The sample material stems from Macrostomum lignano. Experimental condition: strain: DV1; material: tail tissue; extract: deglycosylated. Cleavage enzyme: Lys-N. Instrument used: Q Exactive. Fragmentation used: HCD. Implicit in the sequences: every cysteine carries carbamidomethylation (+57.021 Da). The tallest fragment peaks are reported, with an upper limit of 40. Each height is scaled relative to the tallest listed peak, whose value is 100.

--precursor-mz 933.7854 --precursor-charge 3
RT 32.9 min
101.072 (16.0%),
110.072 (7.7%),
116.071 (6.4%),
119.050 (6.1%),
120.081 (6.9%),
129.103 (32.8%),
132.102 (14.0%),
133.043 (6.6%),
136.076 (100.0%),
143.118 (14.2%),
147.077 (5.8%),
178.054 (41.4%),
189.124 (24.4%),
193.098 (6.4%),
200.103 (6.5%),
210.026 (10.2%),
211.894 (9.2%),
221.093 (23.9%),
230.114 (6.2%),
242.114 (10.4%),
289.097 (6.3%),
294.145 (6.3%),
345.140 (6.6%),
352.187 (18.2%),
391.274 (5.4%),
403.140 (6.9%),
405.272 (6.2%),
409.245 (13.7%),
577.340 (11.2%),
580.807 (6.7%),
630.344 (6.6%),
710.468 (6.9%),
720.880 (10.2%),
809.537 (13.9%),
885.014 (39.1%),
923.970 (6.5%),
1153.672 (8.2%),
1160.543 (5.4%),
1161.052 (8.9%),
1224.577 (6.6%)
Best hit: KIIRGAAVTQDYCNQQCQNAQYGL (high)
Modified residues: only the fixed ones; Elemental formula: C117H187N37O39S2; Monoisotopic mass: 2798.3228 Da; Matched intensity: 49%; Bond coverage: 8 of 23; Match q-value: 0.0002; Organism: Macrostomum lignano; Precursor neutral mass: 2798.334 Da; Residues whose order the peaks leave open: K1-A7, T9-D11, Y12-Q16, C17-A20
Fragment matches: 132.10 = y1; 189.12 = y2; 352.19 = y3; 710.47 = b7; 809.54 = b8; 405.27 = b8²⁺; 1153.67 = b11; 577.34 = b11²⁺; 923.97 = b16²⁺; 1160.54 = b20²⁺; 1224.58 = b21²⁺; 200.10 = internal-GAA; 345.14 = internal-TQD; 403.14 = internal-CNQ; 101.07 = immonium Q; 133.04 = immonium C(cam); 136.08 = immonium Y; 1161.05 = b20²⁺ M+1